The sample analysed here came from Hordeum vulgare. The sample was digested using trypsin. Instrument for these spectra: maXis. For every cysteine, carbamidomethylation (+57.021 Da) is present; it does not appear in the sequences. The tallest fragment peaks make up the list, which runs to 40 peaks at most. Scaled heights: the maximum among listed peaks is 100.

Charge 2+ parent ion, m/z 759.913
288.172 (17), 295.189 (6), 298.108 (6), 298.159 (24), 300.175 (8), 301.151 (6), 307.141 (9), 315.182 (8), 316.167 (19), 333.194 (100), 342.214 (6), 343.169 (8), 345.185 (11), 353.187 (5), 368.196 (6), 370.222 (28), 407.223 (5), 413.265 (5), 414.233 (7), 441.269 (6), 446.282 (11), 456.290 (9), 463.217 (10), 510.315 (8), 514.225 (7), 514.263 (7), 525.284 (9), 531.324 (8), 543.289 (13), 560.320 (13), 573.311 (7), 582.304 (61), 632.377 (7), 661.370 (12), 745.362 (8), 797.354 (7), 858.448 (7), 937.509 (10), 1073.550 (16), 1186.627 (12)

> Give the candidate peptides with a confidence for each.
1. NVRPDYLTNIWK (secure)

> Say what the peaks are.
[(300.18, "int. IW"), (315.18, "y2-18"), (316.17, "y2-17"), (333.19, "y2"), (370.22, "b3"), (446.28, "y3"), (543.29, "y4-17"), (560.32, "y4"), (582.30, "b5"), (661.37, "y5"), (745.36, "b6"), (858.45, "b7"), (937.51, "y7"), (1073.55, "b9"), (1186.63, "b10")]

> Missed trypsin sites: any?
None present.

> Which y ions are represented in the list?
y2, y3, y4, y5 and y7.

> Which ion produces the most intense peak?
The peak at m/z 333.194 is assigned to y2, which represents the last 2 residues (WK), charge 1+.

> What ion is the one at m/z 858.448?
mz=858.448; ion=b7; description=the first 7 residues (NVRPDYL), charge 1+